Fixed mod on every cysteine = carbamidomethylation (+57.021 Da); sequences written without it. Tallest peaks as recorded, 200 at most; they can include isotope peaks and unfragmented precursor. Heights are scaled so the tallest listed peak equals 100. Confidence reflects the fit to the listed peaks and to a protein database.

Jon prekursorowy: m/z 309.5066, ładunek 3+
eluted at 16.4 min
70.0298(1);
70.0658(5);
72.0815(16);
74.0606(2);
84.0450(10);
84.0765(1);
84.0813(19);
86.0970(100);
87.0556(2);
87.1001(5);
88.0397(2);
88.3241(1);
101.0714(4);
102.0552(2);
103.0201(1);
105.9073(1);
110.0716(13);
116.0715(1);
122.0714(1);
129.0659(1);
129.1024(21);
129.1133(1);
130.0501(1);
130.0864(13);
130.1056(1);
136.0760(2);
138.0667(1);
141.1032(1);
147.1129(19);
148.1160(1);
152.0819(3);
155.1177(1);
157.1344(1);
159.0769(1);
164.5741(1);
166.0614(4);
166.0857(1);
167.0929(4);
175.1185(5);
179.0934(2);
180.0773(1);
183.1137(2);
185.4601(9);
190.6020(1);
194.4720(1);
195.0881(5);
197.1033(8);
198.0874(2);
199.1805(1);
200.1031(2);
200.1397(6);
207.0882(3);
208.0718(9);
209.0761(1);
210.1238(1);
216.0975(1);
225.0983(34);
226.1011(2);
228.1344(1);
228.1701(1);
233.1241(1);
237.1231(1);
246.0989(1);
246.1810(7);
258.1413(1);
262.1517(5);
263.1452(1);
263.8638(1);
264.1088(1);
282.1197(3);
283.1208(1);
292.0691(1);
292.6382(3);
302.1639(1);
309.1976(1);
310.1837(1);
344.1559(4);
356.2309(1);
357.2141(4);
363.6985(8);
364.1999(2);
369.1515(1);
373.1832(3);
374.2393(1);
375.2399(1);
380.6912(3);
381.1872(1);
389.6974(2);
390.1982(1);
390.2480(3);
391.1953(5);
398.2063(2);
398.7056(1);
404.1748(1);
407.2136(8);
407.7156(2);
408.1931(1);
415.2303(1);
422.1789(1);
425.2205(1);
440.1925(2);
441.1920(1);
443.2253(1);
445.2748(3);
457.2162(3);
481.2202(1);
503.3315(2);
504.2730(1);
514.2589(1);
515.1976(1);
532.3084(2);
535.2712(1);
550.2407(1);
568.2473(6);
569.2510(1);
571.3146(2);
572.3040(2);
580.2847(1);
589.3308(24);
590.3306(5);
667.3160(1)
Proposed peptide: LSHGSAQVK (0.99)
Mods: none | Formula: C39H67N13O13 | Calculated mass: 925.4981 Da | Precursor error: -0.2 ppm | Bonds covered: 8 of 8 | From protein: Hemoglobin subunit alpha (HBA1, P69905) | Protein positions: 49-57
Peak labels: y1 (147.1129), y1(2+) (74.0606), y2 (246.1810), y3 (374.2393), y4 (445.2748), y5 (532.3084), y6 (589.3308), y7(2+) (363.6985), y8(2+) (407.2136), y1-H2O (129.1024), y1-NH3 (130.0864), y2-H2O (228.1701), y3-H2O (356.2309), y3-NH3 (357.2141), y5-NH3(2+) (258.1413), y6-H2O (571.3146), y6-NH3 (572.3040), y8-H2O(2+) (398.2063), b2-H2O (183.1137), internal SA (159.0769), internal HG-CO (167.0929), internal HG (195.0881), internal SH-CO (197.1033), internal GSA-H2O (198.0874), internal AQ (200.1031), internal QV-CO (200.1397), internal SH-H2O (207.0882), internal GSA (216.0975), internal SH (225.0983), internal QV (228.1344), internal SHG-H2O (264.1088), internal SHG (282.1197), internal GSAQ (344.1559), internal SHGS (369.1515), imm V (72.0815), imm Q-NH3 (84.0450), imm K-NH3 (84.0813), imm L/I (86.0970), imm Q (101.0714), imm H (110.0716), imm L/I isotope (87.1001), y1 isotope (148.1160), internal SH isotope (226.1011), internal SHG isotope (283.1208), y7(2+) isotope (364.1999), y8-H2O(2+) isotope (398.7056), y8(2+) isotope (407.7156), y6 isotope (590.3306)

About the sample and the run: Sample origin: Homo sapiens. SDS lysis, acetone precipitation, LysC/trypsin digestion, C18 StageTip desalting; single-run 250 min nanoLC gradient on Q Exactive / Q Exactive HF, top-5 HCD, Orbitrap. Method used for fragmentation: HCD.